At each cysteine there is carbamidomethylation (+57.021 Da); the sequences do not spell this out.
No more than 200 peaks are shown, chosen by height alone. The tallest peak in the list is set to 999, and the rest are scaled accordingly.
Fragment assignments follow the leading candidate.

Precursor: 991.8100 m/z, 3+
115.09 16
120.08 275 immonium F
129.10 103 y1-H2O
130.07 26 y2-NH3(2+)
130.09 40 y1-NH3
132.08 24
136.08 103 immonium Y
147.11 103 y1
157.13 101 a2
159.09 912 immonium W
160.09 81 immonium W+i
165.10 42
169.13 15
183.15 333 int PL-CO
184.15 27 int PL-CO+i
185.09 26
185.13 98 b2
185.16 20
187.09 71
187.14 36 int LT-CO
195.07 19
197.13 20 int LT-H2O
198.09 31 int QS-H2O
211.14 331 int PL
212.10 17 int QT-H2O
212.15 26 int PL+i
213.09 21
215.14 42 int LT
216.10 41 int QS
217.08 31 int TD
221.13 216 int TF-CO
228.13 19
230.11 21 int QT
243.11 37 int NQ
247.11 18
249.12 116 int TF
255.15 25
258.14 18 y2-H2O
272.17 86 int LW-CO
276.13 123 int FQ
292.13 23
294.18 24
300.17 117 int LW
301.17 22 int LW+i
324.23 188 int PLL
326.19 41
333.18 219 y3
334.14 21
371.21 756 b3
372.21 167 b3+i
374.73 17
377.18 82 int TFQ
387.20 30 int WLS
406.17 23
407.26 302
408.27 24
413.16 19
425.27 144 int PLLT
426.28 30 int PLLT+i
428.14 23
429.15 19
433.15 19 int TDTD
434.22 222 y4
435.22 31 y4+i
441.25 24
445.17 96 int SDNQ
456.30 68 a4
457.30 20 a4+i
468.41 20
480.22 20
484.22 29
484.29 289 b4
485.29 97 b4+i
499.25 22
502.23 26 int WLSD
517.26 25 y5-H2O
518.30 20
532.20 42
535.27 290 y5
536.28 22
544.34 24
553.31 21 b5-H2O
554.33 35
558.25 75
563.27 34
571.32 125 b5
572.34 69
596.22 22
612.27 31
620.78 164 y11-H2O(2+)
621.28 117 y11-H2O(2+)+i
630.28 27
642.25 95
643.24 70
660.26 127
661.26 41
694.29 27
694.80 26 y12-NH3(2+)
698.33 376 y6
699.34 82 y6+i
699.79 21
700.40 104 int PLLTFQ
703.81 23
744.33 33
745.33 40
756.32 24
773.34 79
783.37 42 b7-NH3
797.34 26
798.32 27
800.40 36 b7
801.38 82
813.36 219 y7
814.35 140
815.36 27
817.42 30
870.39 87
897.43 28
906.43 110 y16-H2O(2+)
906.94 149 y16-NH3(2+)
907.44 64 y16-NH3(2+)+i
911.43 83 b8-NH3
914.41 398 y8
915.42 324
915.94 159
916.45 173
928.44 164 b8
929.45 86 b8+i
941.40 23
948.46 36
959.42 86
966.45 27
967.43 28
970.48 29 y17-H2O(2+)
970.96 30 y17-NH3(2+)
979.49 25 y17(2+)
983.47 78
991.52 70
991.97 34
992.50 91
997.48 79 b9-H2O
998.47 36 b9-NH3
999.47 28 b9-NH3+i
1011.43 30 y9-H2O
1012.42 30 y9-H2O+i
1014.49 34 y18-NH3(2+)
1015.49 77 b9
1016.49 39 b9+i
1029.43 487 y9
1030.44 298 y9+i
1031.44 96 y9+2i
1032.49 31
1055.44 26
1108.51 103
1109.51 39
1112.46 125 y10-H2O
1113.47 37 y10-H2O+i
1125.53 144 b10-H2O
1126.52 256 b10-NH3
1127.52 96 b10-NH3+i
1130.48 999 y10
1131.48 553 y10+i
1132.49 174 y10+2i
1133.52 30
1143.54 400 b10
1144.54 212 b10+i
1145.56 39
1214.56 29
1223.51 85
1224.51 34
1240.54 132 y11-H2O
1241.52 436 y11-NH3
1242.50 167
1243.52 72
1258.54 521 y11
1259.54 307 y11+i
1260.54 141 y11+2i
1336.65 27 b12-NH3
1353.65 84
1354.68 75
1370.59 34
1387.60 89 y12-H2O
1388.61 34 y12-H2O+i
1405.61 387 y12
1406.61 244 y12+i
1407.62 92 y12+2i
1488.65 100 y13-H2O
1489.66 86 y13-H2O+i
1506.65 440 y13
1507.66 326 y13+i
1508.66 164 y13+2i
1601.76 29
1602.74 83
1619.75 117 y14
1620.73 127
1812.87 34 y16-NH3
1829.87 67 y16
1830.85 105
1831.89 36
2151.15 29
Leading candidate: ALWLSDNQSQPLLTFQTDTDYTTGEK picked at isotope +1, 0.90
Share of listed intensity explained: 78%
Backbone bonds with an ion: 21 of 25
Source protein: Leucine-rich repeat-containing protein 1 (LRRC1, Q9BTT6)
Organism: Homo sapiens
Neutral mass: 2972.408 Da (M+1 peak)
Residues the ladder does not order: A1-L2, D6-N7, P11-L12, G24-E25

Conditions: Sample origin: Homo sapiens. Peptides were generated by digestion with trypsin. MS/MS fragmentation: HCD.